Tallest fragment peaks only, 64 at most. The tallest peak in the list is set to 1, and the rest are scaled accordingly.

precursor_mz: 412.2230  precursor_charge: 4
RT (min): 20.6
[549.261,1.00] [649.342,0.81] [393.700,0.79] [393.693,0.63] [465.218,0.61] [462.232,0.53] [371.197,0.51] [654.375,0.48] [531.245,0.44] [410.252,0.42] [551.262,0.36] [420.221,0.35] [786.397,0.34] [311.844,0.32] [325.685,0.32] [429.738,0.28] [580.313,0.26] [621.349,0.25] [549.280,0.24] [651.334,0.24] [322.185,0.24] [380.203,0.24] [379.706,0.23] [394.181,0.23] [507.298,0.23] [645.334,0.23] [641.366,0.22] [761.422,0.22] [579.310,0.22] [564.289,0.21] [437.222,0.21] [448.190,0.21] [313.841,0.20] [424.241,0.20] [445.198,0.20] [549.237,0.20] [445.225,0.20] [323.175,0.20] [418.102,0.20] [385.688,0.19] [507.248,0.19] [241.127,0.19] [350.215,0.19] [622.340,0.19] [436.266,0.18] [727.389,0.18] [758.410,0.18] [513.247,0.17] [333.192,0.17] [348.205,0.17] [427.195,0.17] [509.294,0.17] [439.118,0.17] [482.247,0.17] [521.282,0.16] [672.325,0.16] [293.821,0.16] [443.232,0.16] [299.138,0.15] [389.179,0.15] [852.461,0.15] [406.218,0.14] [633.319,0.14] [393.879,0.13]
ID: ALHAQGAHVVLSGTRE (prob. 99%)
Formula: C70H116N24O22 | Calculated monoisotopic mass: 1644.8696 Da | Mass error: -4.1 ppm | Bonds covered: 8 of 15 | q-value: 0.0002 | Protein: 3-oxoacyl-[acyl-carrier-protein] reductase (CCNA_01747, A0A0H3C8Q3) | Location: 25-40 | Precursor neutral mass: 1644.863 Da | Termini: one end was not made by the enzyme
Assigned peaks:
b3	322.185
y9 3+	333.192
b8 2+	393.700
int HAQG	394.181
b9 2+	443.232
y4-NH3	445.198
y4	462.232
b5	521.282
y5-H2O	531.245
y5	549.261
b13 2+	621.349
b7	649.342
y7	761.422
b8	786.397

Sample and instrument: Sample source (organism): Caulobacter vibrioides NA1000. Sample details: strain: NA1000; medium: PYE. enzyme=trypsin. The experiment used timsTOF Pro as its mass spectrometer.